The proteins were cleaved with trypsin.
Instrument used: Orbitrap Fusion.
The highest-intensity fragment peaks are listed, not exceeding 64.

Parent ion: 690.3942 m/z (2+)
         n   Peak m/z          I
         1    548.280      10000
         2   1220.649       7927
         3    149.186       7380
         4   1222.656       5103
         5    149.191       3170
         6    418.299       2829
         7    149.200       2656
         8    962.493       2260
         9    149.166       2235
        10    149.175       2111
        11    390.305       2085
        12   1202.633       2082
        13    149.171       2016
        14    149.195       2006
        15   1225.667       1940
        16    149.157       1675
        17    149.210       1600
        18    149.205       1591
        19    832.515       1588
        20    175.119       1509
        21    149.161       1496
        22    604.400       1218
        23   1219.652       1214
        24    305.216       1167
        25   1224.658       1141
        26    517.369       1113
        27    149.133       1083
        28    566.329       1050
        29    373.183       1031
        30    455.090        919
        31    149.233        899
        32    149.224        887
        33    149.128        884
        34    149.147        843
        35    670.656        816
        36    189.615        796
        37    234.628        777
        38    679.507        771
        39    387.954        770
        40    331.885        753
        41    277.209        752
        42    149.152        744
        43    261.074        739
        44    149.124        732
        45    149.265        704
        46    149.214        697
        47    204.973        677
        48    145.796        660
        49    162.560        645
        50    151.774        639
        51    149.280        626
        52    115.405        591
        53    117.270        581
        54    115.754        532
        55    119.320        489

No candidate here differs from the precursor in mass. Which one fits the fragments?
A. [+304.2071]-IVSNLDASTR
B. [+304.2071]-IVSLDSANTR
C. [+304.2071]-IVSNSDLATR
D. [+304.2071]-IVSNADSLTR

(B)
Match counts for b and y ions: 5 for A, 7 for B, 5 for C and 5 for D.

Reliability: high
Interpreted peaks: 175.119 is y1, 305.216 is cleaved tag, 373.183 is y3-NH3, 390.305 is a1, 418.299 is b1, 517.369 is b2, 548.280 is y5, 604.400 is b3, 832.515 is b5, 962.493 is y9